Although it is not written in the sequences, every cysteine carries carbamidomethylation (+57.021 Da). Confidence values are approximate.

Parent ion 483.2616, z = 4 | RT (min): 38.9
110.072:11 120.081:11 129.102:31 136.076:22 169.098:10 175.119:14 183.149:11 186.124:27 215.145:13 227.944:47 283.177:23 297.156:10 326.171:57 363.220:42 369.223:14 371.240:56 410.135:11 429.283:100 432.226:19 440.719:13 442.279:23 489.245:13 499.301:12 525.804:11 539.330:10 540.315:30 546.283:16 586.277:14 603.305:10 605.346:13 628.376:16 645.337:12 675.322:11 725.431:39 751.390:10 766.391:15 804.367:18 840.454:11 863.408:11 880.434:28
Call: NPFAHLAEPLDPAQPGKK [0.90]
Modified residues: none
Calculated mass: 1929.0108 Da
Error: +3.3 ppm
Matched intensity: 61%
Bond coverage: 7 of 17
Source protein: Cytoplasmic aconitate hydratase (Aco1, G5C354)
Residues: 3-20
Residues the ladder does not order: N1-A7, A13-Q14, P15-K18
Ions assigned:
mz,ion
429.28,y4+
215.15,y4++
628.38,y6+ +AQ
725.43,y7+ +P
363.22,y7++
840.45,y8+ +D
525.80,y10++ +PL
751.39,b7+
880.43,b8+ +E
440.72,b8++
489.25,b9++ +P
603.31,b11++ +LD
129.10,y1-H2O+
540.32,y5-NH3+
863.41,b8-NH3+
169.10,internal PA
186.12,internal GK
283.18,internal PGK
297.16,internal PAQ
326.17,internal PLD
110.07,Imm-H
120.08,Imm-F

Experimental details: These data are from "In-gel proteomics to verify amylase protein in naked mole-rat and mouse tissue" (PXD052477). Species in the dataset: Mus musculus and Heterocephalus glaber. Enzyme: trypsin. Mass spectrometer Orbitrap Exploris 480, fragmentation HCD.